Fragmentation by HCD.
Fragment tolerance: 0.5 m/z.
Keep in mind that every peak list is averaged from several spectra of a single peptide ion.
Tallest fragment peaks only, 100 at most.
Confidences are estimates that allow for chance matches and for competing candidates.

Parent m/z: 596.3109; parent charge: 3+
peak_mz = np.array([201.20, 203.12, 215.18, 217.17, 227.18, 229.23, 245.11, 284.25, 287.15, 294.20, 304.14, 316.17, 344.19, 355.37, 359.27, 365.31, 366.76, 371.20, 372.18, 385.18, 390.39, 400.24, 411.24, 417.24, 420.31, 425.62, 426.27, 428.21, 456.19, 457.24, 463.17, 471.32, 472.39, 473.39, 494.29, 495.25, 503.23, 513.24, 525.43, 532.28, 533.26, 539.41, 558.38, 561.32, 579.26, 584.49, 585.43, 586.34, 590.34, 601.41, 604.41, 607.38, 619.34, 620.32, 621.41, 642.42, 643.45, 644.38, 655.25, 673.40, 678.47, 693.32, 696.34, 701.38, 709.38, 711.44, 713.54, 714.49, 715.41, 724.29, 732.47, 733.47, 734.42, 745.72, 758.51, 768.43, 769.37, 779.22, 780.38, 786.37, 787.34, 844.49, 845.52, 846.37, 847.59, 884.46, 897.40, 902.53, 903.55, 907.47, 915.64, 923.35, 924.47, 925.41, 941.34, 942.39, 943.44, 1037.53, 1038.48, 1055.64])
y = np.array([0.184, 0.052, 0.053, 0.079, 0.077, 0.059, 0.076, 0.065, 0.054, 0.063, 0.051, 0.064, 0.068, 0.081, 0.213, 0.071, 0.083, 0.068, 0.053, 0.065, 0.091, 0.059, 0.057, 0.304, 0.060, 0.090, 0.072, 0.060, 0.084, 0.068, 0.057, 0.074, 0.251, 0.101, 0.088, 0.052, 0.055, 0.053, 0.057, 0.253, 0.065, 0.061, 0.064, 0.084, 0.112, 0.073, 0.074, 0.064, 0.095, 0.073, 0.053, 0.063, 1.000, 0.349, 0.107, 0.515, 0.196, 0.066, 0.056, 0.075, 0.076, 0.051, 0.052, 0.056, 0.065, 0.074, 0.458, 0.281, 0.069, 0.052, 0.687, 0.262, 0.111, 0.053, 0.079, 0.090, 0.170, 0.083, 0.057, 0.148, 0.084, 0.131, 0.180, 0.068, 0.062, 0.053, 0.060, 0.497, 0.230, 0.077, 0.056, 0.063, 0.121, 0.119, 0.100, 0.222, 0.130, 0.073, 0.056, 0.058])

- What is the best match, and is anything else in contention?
  LLGDNTDGVGLLSDLER
P(correct): 0.99

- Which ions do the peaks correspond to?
  b2 227.18, b3 284.25, y2-NH3 287.15, y2 304.14, y6++ 366.76, y3-NH3 400.24, y3 417.24, b5 513.24, y4 532.28, y4 isotope 533.26, precursor-H2O+++ 590.34, y5 619.34, y5 isotope 620.32, y6 732.47, y6 isotope 733.47, b8-NH3 769.37, b8 786.37, b8 isotope 787.34, y7 845.52, y7 isotope 846.37, y8 902.53, y8 isotope 903.55, b10-H2O 924.47, b10 942.39, b10 isotope 943.44, b11-H2O 1037.53, b11-H2O isotope 1038.48, b11 1055.64

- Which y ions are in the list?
  y2, y3, y4, y5, y6, y7 and y8.

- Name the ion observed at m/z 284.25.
  The peak at m/z 284.25 belongs to b3, i.e. the first 3 residues (LLG), charge 1+.